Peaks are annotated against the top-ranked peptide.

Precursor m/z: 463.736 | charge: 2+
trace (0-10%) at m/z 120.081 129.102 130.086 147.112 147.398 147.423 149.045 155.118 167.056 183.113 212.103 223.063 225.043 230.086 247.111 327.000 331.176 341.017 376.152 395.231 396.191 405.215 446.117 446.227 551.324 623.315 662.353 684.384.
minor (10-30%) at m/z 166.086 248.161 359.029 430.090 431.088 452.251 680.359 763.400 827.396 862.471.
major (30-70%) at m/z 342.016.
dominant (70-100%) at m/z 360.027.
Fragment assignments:
* 147.11 = y1
* 248.16 = y2
* 395.23 = y3
* 452.25 = y4
* 551.32 = y5
* 680.36 = y6
* 827.40 = y7
* 247.11 = b2
* 376.15 = b3
* 129.10 = y1-H2O
* 130.09 = y1-NH3
* 662.35 = y6-H2O
* 763.40 = y7-CH4SO
* 183.11 = b2-CH4SO
* 405.22 = VGFT internal
* 120.08 = imm F
Best match: VM[+15.9949]EVGFTK, probability 99%
Mods: oxidation on M2 | Formula: C41H67N9O13S | Matched intensity: 31% | Source protein: Transducin beta-like protein 2 isoform X2 (LOC113498650, A0A7E5W204) | Position in protein: 262-269 | Protein's organism: Trichoplusia ni | Measured neutral mass: 925.457 Da

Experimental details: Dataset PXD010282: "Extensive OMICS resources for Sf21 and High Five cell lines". Organisms in this study: Spodoptera frugiperda and Trichoplusia ni. Recorded for this sample: strain: High Five; material: cells; extract: tryptic peptides, high pH reversed-phase prefractionated; method: MaxQuant Andromeda peak list, HCD FTMS. Cleavage enzyme: trypsin. Multiply charged fragments may be listed at their singly charged m/z, since the data were charge-deconvoluted.